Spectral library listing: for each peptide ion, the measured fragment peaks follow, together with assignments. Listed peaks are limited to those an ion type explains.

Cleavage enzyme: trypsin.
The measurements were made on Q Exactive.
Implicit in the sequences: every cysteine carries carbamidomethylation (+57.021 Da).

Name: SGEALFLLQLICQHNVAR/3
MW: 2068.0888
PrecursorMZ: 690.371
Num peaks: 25
101.071 482 imm Q
102.055 478 imm E
110.072 160 imm H
117.066 141 a2
120.081 999 imm F
145.061 612 b2
175.119 528 y1
246.156 209 y2
256.092 124 b3-H2O
258.109 367 GEA internal
274.102 645 b3
327.131 165 b4-H2O
345.142 684 b4
355.234 449 LLQ internal
374.243 164 LFL internal
596.325 497 y5
611.313 585 y10-NH3++
619.826 140 y10++
676.367 171 y11++
676.864 209 y11++ isotope
724.387 183 y6
806.447 175 y13++
884.415 986 y7
997.506 931 y8
1110.596 665 y9
Estimated confidence: 99%

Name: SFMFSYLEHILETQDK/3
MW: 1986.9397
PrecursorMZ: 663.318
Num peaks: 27
101.071 35 imm Q
102.055 61 imm E
104.053 153 imm M
110.071 70 imm H
120.081 353 imm F
129.103 145 y1-H2O
130.086 39 y1-NH3
136.076 230 imm Y
147.113 69 y1
207.113 999 a2
235.108 352 b2
243.132 45 LE internal
251.122 167 FM-CO internal
262.140 62 y2
279.118 60 FM internal
348.138 38 b3-H2O
366.146 56 b3
491.245 48 y4
492.257 48 y8++
694.844 65 y11++
733.369 173 y6
738.381 116 y12++
811.918 42 y13++
846.453 58 y7
983.521 164 y8
1112.547 64 y9
1225.646 45 y10
Estimated confidence: 99%